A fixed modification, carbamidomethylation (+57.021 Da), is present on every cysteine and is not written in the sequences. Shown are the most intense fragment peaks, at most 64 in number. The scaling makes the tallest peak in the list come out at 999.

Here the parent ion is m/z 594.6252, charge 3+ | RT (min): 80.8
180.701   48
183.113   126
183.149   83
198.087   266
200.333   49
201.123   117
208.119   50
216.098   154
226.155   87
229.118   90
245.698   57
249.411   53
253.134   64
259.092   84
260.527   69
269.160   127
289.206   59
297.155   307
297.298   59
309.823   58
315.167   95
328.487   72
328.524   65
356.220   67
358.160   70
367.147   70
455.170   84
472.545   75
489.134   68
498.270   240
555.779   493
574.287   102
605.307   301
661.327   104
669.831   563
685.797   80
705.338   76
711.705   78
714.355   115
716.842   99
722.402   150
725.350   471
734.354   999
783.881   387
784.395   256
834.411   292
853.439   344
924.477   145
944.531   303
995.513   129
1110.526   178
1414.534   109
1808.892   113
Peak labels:
722.402  y6
853.439  y7 +M
924.477  y8 +A
995.513  y9 +A
498.270  y9(2+)
1110.526  y10 +D
555.779  y10(2+)
605.307  y11(2+) +V
669.831  y12(2+) +E
734.354  y13(2+) +E
783.881  y14(2+) +V
834.411  y15(2+) +T
216.098  b2 +(+43.01)-AT
315.167  b3 +V
661.327  y12-NH3(2+)
725.350  y13-H2O(2+)
198.087  b2-H2O
297.155  b3-H2O
183.113  int TV-H2O
201.123  int TV
229.118  int VE
259.092  int EE
358.160  int VEE
Plausible peptides: {"(+43.01)-ATVEEVDAAMNARPHK": 0.99}
Modifications: carbamylation on the N-terminus | Molecular formula: C73H120N24O26S | Mass error: +0.6 ppm | Share of listed intensity explained: 69% | Cleavages seen: 10 of 15 | Neutral mass: 1780.854 Da | Stretches of unproven order: N11-K16

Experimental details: Species sampled: Homo sapiens. Sample conditions: run type: fraction series; material: cell lysate tryptic digest; method: 2D SCX-RP UHPLC-MS/MS, long gradients; fraction: SCX 50 mM salt step. Fragment ions were generated by HCD.